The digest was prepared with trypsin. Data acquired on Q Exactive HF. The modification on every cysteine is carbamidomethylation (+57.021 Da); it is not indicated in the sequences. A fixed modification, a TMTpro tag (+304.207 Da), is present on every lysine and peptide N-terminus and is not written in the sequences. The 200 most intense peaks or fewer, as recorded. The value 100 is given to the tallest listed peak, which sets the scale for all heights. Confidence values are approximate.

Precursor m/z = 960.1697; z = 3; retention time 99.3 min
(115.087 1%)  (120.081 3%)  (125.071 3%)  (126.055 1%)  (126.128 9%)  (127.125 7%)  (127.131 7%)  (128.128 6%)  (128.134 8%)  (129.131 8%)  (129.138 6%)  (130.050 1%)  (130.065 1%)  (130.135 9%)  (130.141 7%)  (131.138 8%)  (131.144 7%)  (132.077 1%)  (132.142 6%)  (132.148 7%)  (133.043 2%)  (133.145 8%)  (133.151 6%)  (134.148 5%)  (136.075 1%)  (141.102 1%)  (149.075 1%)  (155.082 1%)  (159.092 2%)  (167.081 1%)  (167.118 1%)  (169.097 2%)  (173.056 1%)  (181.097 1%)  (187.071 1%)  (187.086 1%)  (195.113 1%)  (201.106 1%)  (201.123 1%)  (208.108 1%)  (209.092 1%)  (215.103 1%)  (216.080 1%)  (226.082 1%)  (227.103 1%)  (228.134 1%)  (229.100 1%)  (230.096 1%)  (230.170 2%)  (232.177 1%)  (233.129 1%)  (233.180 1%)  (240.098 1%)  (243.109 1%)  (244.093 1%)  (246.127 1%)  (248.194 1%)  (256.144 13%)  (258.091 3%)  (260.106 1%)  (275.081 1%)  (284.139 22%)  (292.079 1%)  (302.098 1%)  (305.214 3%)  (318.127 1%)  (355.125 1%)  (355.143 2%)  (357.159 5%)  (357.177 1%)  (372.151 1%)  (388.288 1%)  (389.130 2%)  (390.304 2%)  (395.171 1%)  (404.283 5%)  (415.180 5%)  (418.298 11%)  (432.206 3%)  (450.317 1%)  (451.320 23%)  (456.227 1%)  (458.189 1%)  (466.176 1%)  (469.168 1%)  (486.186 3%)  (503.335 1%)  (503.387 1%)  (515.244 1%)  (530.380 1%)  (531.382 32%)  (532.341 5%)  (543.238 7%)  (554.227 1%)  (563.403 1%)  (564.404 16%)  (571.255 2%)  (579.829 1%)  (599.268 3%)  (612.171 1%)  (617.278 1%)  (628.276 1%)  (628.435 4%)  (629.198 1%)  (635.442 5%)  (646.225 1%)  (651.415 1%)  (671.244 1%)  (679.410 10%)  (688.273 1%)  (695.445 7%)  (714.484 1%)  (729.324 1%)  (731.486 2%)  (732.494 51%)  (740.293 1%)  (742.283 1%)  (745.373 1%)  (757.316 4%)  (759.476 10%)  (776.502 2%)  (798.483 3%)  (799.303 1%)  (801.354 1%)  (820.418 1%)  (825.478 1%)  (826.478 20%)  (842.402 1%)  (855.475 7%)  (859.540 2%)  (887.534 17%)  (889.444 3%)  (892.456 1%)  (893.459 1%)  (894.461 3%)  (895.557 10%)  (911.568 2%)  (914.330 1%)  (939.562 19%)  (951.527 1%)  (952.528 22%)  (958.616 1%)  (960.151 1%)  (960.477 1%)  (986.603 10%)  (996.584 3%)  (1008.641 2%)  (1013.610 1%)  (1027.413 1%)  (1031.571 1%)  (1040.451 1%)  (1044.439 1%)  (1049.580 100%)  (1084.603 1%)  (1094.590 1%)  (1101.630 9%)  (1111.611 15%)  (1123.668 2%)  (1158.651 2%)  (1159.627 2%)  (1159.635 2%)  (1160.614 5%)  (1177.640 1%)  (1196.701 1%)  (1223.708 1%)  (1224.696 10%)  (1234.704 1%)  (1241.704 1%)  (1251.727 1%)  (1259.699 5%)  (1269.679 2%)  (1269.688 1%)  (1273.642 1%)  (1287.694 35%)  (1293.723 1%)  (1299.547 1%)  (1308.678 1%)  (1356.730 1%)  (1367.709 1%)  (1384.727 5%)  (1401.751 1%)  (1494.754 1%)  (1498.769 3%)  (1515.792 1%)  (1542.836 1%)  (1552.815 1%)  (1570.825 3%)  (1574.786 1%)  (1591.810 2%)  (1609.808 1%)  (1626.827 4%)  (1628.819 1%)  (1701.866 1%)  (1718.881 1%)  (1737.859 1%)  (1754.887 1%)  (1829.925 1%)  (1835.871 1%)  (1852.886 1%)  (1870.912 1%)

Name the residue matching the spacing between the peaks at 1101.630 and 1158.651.
The residue matching the gap of 57.021 is glycine (G), residue mass 57.021.

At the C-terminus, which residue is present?
That is lysine (K).

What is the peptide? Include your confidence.
* LLPMQVDGEPWMQPPCMIK, probability 0.99

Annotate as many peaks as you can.
reporter ion	126.128
reporter ion	127.125
reporter ion	127.131
reporter ion	128.128
reporter ion	128.134
reporter ion	129.131
reporter ion	129.138
reporter ion	130.135
reporter ion	130.141
reporter ion	131.138
reporter ion	131.144
reporter ion	132.142
reporter ion	132.148
imm C(cam)	133.043
reporter ion	133.145
reporter ion	133.151
reporter ion	134.148
imm W	159.092
internal PP-CO	167.118
internal DG	173.056
internal GE	187.071
internal PP	195.113
internal PM-CO	201.106
internal EP-H2O	209.092
internal VD	215.103
internal EP	227.103
internal QV	228.134
internal PM	229.100
internal PC-CO	230.096
internal PW-CO	256.144
internal PC	258.091
internal MQ	260.106
internal PW	284.139
internal CM	292.079
internal DGE	302.098
tag ion	305.214
internal WM	318.127
internal PPC	355.143
internal PMQ	357.159
internal PCM	389.130
a1	390.304
internal PWM	415.180
b1	418.298
y1	451.320
internal PMQV	456.227
internal PPCM	486.186
a2	503.387
b2	531.382
internal PWMQ	543.238
y2	564.404
internal PMQVD	571.255
internal PPCMI	599.268
internal PMQVDG	628.276
b3	628.435
y3	695.445
b4	759.476
y4	855.475
a5	859.540
b5	887.534
y12²⁺	889.444
y5	952.528
b6	986.603
y6	1049.580
b7-NH3	1084.603
b7	1101.630
b8	1158.651
y7-NH3	1160.614
y7	1177.640
a9	1259.699
b9-H2O	1269.679
b9	1287.694
y8	1308.678
b10-NH3	1367.709
y9	1494.754
a11	1542.836
b11-H2O	1552.815
b11	1570.825
y10-NH3	1574.786
y10	1591.810
b12	1701.866
b13	1829.925

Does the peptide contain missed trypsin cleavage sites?
No missed cleavages.

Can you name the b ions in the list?
b1, b2, b3, b4, b5, b6, b7, b8, b9, b11, b12 and b13.

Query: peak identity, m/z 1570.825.
Peak m/z 1570.825 -> b11: the first 11 residues (LLPMQVDGEPW), charge 1+.

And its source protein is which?
Diacylglycerol kinase gamma (Dgkg, P49620), residues 740 to 758.